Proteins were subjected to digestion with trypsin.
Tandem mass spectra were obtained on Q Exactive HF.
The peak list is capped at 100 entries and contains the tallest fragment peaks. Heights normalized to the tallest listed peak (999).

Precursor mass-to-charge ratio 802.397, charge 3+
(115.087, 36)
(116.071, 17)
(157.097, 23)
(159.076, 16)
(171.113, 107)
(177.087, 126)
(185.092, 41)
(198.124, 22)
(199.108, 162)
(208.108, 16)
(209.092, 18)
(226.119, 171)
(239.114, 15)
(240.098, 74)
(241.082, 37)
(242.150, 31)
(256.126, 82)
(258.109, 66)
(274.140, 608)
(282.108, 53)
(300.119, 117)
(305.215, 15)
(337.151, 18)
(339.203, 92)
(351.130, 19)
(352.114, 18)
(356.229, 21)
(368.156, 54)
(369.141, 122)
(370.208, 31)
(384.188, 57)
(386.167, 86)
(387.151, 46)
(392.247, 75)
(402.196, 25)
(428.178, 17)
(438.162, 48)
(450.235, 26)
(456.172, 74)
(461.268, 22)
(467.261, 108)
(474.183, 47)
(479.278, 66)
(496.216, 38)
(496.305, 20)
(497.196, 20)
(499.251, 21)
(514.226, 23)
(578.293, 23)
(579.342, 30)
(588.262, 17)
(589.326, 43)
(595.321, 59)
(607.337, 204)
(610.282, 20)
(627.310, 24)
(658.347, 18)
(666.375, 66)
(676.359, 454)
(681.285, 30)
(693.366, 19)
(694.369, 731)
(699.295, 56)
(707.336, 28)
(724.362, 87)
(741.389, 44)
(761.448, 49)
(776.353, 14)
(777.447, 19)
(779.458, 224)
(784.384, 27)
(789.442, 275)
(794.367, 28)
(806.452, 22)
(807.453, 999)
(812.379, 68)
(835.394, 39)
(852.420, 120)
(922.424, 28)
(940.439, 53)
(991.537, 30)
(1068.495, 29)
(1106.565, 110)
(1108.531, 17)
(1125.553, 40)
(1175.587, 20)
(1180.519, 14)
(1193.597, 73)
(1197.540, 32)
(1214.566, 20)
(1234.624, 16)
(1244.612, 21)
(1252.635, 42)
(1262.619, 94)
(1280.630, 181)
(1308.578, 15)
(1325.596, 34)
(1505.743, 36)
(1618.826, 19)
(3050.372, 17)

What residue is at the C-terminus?
Glycine, symbol G.

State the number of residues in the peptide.
Number of residues: 20.

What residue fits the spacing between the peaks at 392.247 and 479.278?
Observed difference: 87.031. Matching residue: serine (S). Residue mass: 87.032.

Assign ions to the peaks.
  177.09 y2 +TG
  274.14 y3 +P
  402.20 y4 +Q
  1125.55 y10
  392.25 b1 +[TMTpro]-S
  479.28 b2 +S
  607.34 b3 +Q
  694.37 b4 +S
  807.45 b5 +L
  991.54 b7 +PS
  1106.57 b8 +D
  1193.60 b9 +S
  1280.63 b10 +S
  1505.74 b12 +PQ
  1618.83 b13 +L
  159.08 y2-18
  256.13 y3-18
  384.19 y4-18
  1108.53 y10-17
  461.27 b2-18
  589.33 b3-18
  676.36 b4-18
  789.44 b5-18
  1175.59 b9-18
  1262.62 b10-18
  579.34 a3
  666.38 a4
  779.46 a5
  1252.64 a10
  157.10 PS-28 internal
  171.11 PT-28 internal
  185.09 PS internal
  198.12 PQ-28 internal
  199.11 PT internal
  226.12 PQ internal
  240.10 QE-18 internal
  242.15 QL internal
  258.11 QE internal
  282.11 PSD-18 internal
  300.12 PSD internal
  339.20 PQL internal
  368.16 QQE-18 internal
  370.21 QLQ internal
  386.17 QQE internal
  387.15 PSDS internal
  467.26 PQLQ internal
  474.18 PSDSS internal
  499.25 LQQE internal
  514.23 QQEQ internal
  595.32 PQLQQ internal
  724.36 PQLQQE internal
  305.22 intact tag

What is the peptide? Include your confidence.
{"[TMTpro]-SSQSLPSDSSPQLQQEQPTG": 0.99}

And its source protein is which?
Synaptojanin-1 (Synj1, Q62910), residues 1289 to 1308.